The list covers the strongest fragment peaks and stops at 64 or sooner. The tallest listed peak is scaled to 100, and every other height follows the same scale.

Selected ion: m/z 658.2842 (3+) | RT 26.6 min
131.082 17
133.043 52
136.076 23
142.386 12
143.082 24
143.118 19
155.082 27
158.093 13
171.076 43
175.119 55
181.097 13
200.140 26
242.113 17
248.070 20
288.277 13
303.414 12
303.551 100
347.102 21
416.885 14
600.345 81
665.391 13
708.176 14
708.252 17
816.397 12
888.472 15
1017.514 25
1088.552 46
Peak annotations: 175.119 y1 +R, 600.345 y5, 888.472 y7 +C(cam)K, 1017.514 y8 +E, 1088.552 y9 +A, 248.070 b2 +SC(cam), 158.093 y1-NH3, 347.102 int(C(cam)AD), 133.043 imm. C(cam), 136.076 imm. Y
Peptide matches:
  SC(cam)C(cam)ADYQAEC(cam)KPQVTR	fairly confident, 90%
Modified residues: carbamidomethylation on C2, carbamidomethylation on C3 and carbamidomethylation on C10
Formula: C78H125N25O29S3
Cleavages seen: 6 of 15
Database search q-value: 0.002
Species: Equus caballus
Neutral mass: 1971.831 Da
Specificity: one end was not made by the enzyme

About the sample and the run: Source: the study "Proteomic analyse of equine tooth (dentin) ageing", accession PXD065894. Sample source (organism): Equus caballus. The sample: material: dentin. Digest: trypsin. For these measurements the instrument was Q Exactive HF.